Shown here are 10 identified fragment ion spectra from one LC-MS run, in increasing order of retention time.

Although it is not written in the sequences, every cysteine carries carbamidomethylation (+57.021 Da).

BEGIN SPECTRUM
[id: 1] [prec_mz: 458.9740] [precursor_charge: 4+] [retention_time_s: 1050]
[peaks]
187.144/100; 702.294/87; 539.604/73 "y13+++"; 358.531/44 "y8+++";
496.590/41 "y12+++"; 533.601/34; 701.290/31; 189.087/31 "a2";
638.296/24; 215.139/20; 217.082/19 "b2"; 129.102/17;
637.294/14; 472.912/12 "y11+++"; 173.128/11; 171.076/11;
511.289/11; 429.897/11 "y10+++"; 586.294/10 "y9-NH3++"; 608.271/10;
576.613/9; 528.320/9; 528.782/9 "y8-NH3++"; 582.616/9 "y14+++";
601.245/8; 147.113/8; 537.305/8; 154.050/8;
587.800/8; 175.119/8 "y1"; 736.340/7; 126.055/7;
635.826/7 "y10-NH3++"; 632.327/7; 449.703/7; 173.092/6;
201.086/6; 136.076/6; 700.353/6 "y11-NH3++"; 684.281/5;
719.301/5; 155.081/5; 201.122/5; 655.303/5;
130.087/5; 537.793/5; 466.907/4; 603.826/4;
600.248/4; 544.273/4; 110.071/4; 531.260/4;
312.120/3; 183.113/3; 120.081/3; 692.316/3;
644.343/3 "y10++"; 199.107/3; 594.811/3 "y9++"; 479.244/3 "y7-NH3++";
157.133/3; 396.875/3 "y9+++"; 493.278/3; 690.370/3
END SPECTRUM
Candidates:
  SEEAEVDVRERETQR, probability 0.99
Chemical formula: C72H121N25O31
Calculated mass: 1831.8660 Da
Backbone bonds with an ion: 8 of 14
Residues whose order the peaks leave open: V8-Q14

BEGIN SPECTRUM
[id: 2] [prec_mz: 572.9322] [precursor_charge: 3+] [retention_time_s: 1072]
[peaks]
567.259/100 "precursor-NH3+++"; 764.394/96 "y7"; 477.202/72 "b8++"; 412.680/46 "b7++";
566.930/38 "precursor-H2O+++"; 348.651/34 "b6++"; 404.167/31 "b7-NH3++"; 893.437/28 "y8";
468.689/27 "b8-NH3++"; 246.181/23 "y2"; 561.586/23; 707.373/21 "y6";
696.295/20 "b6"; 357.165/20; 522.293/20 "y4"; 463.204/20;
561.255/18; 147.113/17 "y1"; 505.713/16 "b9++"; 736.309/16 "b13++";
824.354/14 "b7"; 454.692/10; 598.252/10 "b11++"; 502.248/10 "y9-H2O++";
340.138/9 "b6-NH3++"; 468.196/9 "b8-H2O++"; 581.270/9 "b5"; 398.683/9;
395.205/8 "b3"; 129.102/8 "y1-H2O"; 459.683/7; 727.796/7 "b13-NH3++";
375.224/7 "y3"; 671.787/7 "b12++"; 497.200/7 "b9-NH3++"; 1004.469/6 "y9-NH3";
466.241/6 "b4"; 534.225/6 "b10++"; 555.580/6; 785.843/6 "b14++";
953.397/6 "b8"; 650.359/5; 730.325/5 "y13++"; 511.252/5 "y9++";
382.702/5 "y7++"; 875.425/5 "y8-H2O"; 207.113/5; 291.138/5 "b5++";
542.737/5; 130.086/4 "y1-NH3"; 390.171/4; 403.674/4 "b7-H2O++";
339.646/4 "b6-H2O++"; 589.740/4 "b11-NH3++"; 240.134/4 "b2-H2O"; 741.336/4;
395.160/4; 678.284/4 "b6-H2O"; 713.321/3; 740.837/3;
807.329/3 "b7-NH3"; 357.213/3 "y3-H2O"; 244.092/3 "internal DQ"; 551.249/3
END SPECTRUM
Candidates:
  KEHADDQEGGQFEVK, probability 0.99
Chemical formula: C72H109N21O28
Calculated mass: 1715.7751 Da
Backbone bonds with an ion: 13 of 14
Residues whose order the peaks leave open: K1-E2

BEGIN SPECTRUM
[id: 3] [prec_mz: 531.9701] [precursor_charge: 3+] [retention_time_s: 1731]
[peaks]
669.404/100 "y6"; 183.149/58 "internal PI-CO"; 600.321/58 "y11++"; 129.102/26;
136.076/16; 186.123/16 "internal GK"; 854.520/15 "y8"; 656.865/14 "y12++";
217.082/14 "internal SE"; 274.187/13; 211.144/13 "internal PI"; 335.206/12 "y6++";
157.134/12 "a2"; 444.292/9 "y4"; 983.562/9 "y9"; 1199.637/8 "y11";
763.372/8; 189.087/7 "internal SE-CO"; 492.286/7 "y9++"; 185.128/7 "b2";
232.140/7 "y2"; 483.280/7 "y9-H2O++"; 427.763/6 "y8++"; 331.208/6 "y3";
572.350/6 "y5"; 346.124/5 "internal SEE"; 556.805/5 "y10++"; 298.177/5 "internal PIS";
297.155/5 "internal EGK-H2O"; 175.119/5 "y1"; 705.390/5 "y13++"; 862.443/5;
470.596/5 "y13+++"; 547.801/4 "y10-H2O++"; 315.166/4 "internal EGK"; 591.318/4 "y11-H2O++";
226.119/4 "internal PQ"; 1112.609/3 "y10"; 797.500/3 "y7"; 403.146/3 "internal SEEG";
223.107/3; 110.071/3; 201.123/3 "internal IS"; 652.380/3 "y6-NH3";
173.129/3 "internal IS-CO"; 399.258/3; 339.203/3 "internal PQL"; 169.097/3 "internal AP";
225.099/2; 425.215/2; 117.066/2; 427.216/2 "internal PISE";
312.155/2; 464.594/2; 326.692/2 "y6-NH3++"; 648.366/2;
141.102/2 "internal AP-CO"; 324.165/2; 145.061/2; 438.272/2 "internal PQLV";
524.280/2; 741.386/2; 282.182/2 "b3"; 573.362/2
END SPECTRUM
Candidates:
  LAPISEEGKPQLVGR, probability 0.99
Chemical formula: C70H120N20O22
Calculated mass: 1592.8886 Da
Backbone bonds with an ion: 13 of 14
Residues whose order the peaks leave open: L1-A2

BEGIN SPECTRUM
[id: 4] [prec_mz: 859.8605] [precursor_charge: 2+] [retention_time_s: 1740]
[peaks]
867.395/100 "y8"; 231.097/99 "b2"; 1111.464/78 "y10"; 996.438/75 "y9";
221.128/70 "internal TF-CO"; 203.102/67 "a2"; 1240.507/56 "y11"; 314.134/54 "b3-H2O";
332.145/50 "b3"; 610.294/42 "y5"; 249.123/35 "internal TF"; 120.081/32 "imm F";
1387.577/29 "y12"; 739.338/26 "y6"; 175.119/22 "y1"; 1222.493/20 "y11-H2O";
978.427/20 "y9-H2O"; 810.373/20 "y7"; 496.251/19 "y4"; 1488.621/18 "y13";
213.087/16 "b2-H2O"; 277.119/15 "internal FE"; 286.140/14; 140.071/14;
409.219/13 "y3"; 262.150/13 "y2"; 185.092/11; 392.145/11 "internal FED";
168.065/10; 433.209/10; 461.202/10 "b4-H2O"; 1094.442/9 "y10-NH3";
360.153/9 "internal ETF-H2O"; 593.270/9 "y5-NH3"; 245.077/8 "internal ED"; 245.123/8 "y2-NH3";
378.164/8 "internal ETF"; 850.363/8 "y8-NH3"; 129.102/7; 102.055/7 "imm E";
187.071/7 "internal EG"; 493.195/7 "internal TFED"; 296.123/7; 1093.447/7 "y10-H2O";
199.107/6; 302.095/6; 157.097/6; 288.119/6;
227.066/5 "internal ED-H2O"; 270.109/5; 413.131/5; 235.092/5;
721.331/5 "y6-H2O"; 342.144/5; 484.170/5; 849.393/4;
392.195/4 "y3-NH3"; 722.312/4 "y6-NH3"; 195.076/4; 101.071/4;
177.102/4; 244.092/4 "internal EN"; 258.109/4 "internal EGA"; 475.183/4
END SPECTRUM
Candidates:
  TETFEDEGAENSFSR, probability 0.99
Chemical formula: C71H103N19O31
Calculated mass: 1717.7067 Da
Backbone bonds with an ion: 13 of 14
Residues whose order the peaks leave open: T1-E2

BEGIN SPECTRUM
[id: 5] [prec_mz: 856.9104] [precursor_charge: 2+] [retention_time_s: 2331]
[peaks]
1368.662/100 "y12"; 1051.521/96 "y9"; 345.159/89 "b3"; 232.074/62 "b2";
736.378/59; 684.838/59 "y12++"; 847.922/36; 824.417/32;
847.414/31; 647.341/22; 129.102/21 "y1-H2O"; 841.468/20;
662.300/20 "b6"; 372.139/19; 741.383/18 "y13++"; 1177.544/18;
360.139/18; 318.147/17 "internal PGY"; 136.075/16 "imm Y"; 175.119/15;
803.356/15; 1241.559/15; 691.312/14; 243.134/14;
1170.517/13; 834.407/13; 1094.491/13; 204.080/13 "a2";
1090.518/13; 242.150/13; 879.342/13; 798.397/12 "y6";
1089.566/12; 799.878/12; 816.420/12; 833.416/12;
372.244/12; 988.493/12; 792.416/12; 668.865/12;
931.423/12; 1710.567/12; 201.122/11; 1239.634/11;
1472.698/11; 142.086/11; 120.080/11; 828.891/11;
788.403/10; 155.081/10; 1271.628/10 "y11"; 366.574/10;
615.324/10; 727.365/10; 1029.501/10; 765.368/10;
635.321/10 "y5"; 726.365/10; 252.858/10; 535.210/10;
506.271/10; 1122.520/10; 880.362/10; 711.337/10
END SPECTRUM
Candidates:
  CALPGYPGVYTNLCK, probability 0.90
Chemical formula: C76H117N19O22S2
Calculated mass: 1711.8062 Da
Backbone bonds with an ion: 6 of 14
Residues whose order the peaks leave open: C1-A2, G5-Y6, P7-V9, T11-K15

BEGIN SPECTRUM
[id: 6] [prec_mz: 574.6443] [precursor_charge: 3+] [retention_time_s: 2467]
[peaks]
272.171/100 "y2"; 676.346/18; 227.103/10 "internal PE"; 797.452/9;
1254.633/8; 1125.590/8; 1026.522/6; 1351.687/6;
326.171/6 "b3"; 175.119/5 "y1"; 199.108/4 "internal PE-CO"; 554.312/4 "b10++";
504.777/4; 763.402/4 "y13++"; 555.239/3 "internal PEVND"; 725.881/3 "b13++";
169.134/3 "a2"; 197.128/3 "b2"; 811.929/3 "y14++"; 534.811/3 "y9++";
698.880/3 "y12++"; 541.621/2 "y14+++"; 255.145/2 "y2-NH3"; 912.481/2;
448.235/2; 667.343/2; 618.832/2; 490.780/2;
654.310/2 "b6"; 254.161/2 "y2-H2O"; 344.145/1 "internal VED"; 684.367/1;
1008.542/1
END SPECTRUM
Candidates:
  VPEVNDLRALVEDPR, probability 0.99
Chemical formula: C74H124N22O25
Calculated mass: 1720.9108 Da
Backbone bonds with an ion: 7 of 14
Residues whose order the peaks leave open: V4-D6, L7-L10, V11-D13

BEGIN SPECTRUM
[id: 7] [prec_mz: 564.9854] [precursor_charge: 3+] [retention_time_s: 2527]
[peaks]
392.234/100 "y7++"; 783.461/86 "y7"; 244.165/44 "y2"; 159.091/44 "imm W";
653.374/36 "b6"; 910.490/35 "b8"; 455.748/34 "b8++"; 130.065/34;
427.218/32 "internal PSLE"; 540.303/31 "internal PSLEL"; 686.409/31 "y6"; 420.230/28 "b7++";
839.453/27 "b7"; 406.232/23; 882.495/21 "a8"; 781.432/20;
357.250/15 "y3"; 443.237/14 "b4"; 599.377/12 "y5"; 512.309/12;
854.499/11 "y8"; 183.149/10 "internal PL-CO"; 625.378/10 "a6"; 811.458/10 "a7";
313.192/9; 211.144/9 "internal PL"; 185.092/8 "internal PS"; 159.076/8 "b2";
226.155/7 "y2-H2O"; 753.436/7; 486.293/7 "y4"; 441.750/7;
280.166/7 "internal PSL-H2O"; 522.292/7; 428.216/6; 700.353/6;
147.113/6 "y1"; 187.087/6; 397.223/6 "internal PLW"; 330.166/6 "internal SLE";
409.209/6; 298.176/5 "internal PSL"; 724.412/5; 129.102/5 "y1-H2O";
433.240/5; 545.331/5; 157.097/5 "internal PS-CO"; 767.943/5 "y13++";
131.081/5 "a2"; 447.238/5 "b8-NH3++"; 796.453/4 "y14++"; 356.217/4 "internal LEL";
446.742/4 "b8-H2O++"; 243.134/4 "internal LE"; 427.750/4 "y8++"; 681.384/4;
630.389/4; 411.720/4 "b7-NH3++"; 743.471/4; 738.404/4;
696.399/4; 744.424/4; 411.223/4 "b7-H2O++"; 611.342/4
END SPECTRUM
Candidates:
  TGQRPLWAPSLELPK, probability 0.99
Chemical formula: C78H125N21O21
Calculated mass: 1691.9359 Da
Backbone bonds with an ion: 12 of 14
Residues whose order the peaks leave open: Q3-R4, P5-L6

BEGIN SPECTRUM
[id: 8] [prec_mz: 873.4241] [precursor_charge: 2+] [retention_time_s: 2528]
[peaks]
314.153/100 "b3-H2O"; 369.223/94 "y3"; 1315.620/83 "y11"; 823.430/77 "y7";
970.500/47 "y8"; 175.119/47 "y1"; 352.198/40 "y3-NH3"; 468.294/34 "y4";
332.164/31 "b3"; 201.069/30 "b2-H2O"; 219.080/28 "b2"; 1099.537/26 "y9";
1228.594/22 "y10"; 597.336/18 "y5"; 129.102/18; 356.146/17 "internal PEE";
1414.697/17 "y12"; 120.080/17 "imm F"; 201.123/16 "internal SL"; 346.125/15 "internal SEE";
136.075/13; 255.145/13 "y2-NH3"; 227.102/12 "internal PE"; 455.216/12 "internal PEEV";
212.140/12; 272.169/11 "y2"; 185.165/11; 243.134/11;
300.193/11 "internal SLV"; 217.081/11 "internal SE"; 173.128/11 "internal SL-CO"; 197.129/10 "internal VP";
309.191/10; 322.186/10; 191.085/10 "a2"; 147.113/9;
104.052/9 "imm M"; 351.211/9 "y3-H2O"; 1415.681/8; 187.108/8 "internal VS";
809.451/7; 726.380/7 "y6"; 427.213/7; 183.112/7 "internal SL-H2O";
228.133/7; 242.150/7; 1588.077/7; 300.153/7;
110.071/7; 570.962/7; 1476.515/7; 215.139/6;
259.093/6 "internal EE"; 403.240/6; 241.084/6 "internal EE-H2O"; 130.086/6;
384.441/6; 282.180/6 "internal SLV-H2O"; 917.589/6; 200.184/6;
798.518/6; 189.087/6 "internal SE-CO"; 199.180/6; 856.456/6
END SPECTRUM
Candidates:
  MSLVSEEFPEEVPPR, probability 0.99
Chemical formula: C77H120N18O26S
Calculated mass: 1744.8342 Da
Backbone bonds with an ion: 13 of 14
Residues whose order the peaks leave open: M1-S2

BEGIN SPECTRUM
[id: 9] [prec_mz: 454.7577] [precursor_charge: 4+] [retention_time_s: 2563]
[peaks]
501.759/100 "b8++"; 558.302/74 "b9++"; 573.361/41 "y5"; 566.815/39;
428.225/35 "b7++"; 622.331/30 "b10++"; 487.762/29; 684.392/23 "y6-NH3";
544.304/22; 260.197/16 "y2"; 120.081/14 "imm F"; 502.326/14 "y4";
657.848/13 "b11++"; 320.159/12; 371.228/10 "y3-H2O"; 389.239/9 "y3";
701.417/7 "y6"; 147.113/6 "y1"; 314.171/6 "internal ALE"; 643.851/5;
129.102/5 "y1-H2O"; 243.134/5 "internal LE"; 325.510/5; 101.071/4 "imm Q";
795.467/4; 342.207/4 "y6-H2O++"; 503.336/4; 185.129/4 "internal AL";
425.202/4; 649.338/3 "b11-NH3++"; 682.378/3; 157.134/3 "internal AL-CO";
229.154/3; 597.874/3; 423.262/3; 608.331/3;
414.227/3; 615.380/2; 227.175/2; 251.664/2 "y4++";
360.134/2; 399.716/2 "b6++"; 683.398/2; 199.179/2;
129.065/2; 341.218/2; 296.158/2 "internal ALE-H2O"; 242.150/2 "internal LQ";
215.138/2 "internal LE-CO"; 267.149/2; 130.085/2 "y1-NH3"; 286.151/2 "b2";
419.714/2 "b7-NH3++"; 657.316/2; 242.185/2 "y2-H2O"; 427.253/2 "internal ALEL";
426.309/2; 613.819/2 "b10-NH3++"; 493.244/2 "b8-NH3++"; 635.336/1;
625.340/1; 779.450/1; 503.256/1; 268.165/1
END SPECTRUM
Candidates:
  REERVQGFLQALELK, probability 0.99
Chemical formula: C80H134N24O24
Calculated mass: 1815.0003 Da
Backbone bonds with an ion: 10 of 14
Residues whose order the peaks leave open: R1-E2, E3-Q6

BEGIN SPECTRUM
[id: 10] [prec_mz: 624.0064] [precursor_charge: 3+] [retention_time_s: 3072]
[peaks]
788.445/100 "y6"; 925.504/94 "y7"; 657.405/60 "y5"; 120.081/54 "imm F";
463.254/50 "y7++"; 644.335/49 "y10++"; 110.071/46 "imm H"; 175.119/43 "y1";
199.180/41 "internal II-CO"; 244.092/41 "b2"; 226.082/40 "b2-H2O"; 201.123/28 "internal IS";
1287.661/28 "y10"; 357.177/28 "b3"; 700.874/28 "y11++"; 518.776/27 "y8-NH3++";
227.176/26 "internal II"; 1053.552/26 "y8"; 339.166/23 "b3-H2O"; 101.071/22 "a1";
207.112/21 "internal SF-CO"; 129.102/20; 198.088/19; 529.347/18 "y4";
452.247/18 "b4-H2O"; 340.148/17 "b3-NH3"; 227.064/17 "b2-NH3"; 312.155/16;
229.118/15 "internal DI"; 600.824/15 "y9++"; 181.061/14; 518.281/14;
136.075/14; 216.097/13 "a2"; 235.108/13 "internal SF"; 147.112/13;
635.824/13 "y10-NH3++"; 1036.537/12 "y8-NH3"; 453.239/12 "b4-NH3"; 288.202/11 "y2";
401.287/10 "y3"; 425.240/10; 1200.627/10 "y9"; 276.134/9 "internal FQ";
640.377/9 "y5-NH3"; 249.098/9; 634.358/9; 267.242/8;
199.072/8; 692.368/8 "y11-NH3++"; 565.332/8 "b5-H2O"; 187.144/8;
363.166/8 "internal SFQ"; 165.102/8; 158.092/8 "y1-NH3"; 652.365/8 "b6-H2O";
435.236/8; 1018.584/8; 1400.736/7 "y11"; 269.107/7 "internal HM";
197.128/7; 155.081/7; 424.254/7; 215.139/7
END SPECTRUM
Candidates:
  QDIIISFQHMQQLLR, probability 0.99
Chemical formula: C83H136N24O23S
Calculated mass: 1868.9931 Da
Backbone bonds with an ion: 13 of 14
Residues whose order the peaks leave open: Q1-D2

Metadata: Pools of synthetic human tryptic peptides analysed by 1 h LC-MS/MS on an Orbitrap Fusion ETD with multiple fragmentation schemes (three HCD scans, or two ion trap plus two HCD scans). Sample details: run type: standard. Which fragmentation method? HCD. The sample consists of synthetic peptides.